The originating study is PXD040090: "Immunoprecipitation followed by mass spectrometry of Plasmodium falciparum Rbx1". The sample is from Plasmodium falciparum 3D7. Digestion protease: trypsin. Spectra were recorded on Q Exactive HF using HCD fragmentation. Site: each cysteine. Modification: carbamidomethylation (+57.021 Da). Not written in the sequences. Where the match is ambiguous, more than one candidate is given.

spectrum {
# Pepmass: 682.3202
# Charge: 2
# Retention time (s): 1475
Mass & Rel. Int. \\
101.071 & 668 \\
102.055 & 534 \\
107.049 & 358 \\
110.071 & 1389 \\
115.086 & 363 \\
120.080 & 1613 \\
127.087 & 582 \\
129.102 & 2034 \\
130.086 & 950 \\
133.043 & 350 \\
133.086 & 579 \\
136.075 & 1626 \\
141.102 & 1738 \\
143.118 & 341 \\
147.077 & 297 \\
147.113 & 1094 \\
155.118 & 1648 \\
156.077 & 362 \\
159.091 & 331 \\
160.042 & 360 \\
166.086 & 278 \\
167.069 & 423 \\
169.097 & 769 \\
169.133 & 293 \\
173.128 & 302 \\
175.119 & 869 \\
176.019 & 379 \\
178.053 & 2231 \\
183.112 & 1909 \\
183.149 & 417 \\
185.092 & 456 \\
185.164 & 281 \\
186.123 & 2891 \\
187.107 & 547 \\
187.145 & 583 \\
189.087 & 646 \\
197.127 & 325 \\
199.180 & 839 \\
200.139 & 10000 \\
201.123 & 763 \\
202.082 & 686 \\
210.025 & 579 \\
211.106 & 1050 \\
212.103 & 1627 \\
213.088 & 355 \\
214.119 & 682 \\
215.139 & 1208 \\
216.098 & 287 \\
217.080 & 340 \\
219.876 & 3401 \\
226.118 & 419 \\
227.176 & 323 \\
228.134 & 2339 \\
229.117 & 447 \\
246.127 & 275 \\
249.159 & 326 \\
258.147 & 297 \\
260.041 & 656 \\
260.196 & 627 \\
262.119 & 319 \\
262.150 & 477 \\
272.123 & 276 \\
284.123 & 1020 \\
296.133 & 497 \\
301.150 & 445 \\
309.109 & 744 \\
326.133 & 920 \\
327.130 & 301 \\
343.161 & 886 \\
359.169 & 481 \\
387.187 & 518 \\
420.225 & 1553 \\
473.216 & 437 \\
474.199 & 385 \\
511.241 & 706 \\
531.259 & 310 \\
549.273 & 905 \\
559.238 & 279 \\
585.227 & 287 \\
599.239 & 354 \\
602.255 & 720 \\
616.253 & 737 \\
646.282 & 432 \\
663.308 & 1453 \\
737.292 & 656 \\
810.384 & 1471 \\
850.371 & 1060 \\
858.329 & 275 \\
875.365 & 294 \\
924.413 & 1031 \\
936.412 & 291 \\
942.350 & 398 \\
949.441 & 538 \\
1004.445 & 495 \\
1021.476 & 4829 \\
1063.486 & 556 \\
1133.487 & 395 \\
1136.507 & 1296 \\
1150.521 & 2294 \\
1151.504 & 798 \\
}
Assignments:
y1 +K: 147.113
y2 +L: 260.196
y3 +C: 420.225
y4 +E: 549.273
y5 +N: 663.308
y6 +F: 810.384
y7 +N: 924.413
y8 +P: 1021.476
y8 2+: 511.241
y9 +D: 1136.507
b2 +NI: 228.134
b3 +D: 343.161
y1-H2O: 129.102
y1-NH3: 130.086
y4-H2O: 531.259
y5-NH3: 646.282
y8-NH3: 1004.445
b2-NH3: 211.106
b3-NH3: 326.133
a2: 200.139
int. DPN: 327.130
int. PNF: 359.169
int. PNFN: 473.216
int. DPNF: 474.199
int. PNFNE: 602.255
imm. E: 102.055
imm. F: 120.080
imm. C(cam): 133.043
Best candidate: NIDPNFNECLK
ID confidence: 99%
Mods: only the fixed ones
Molecular formula: C58H90N16O20S
Theoretical neutral mass: 1362.6238 Da
Bonds covered: 9 of 10
Source protein: Cullin-1, putative (PF3D7_0811000, Q8IAU5)
Residues: 415-425
Neutral mass: 1362.626 Da
Order not fixed by the main ion series: N1-I2